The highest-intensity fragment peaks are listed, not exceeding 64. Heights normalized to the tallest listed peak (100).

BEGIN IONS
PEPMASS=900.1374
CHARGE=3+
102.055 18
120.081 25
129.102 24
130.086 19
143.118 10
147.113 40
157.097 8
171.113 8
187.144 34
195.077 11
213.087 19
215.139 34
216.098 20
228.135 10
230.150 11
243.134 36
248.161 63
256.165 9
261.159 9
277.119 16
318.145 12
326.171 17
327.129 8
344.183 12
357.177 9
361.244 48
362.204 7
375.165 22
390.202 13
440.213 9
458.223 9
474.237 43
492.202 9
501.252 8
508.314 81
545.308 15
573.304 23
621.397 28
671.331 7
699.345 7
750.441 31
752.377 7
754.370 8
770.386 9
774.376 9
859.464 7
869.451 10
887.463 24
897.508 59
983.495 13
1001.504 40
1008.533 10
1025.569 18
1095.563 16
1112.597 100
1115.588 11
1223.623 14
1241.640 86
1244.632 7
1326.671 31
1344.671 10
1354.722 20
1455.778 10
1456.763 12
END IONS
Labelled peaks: y1 (147.113), y2 (248.161), y3 (361.244), y4 (508.314), y5 (621.397), y6 (750.441), y7 (897.508), y8 (1025.569), y9 (1112.597), y10 (1241.640), y11 (1354.722), y12 (1455.778), b2 (157.097), b3 (256.165), b4 (474.237), b5 (573.304), b8 (774.376), b9 (887.463), b11 (1001.504), b14 (1344.671), y1-NH3 (130.086), y2-H2O (230.150), y8-NH3 (1008.533), y9-NH3 (1095.563), y10-H2O (1223.623), b7-H2O (699.345), b9-H2O (869.451), b11-H2O (983.495), b14-H2O (1326.671), a2 (129.102), a5 (545.308), a9 (859.464), internal GI-CO (143.118), internal GI (171.113), internal TL-CO (187.144), internal TL (215.139), internal SQ (216.098), internal GIG (228.135), internal LE (243.134), internal IF (261.159), internal FE (277.119), internal VW[Dioxidation] (318.145), internal LET-H2O (326.171), internal LET (344.183), internal GGLE (357.177), internal FLT (362.204), internal GVW[Dioxidation] (375.165), internal FEI (390.202), internal LESQ (458.223), imm(E) (102.055), imm(F) (120.081)
Top candidate: VGVW[Dioxidation]VGSGIGGLETLESQFEIFLTK (90%)
Modifications: dioxidation on W4 | Molecular formula: C124H192N28O39 | Intensity explained: 91% | Cleavages seen: 19 of 24 | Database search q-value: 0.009 | Organism: Bacillus subtilis | Order taken from the database: V1-G2, G6-G8, L12-E13

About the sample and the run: Biological source: Bacillus subtilis subsp. subtilis str. 168. Sample details: strain: 168. Proteins were digested with trypsin. The instrument used was Q Exactive.